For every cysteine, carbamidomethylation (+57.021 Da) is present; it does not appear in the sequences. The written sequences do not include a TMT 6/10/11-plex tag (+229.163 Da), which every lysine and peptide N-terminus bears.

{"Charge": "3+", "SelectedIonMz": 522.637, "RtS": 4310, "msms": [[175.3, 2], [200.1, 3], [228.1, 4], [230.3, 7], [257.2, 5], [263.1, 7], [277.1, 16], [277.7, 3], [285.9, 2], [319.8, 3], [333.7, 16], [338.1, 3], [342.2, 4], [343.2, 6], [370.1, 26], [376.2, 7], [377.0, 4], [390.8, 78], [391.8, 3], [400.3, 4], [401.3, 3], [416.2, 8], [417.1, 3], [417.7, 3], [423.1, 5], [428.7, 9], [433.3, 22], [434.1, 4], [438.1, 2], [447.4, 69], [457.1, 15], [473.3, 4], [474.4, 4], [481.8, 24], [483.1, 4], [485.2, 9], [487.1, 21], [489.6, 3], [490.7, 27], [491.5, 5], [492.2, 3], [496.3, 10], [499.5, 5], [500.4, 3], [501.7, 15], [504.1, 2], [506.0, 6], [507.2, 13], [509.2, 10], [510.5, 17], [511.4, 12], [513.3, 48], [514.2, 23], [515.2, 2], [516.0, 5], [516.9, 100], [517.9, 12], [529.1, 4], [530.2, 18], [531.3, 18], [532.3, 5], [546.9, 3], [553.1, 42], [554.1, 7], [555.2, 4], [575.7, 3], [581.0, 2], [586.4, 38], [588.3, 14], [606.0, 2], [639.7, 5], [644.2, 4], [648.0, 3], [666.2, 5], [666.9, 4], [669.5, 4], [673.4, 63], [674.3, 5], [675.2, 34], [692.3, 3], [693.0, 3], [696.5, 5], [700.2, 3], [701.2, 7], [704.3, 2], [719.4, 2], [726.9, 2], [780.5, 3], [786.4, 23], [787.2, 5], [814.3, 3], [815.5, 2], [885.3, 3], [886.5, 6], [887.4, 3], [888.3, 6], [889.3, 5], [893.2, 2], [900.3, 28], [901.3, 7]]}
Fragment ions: 277.1 b(3)^2; 333.7 b(4)^2; 390.8 b(5)^2; 447.4 b(6)^2; 481.8 b(7)-18^2; 490.7 b(7)^2; 507.2 y(9)^2; 510.5 b(8)-18^2; 516.9 parent-18^3; 553.1 b(3); 554.1 b(3) isotope; 586.4 y(5); 666.2 b(4); 673.4 y(6); 674.3 y(6) isotope; 786.4 y(7); 787.2 y(7) isotope; 900.3 y(8); 901.3 y(8) isotope
Top hit: EGHINLSGLQLR (prob. 99%)
PTMs: only the fixed ones
Elemental formula: C65[13C]4H117N20[15N]O20
Intensity explained: 51%
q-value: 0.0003
Order taken from the database: E1-H3, G8-R12

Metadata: Sample species: Mus musculus. Cleavage enzyme: trypsin. Fragmented by CID. Fragment tolerance: 0.5 m/z.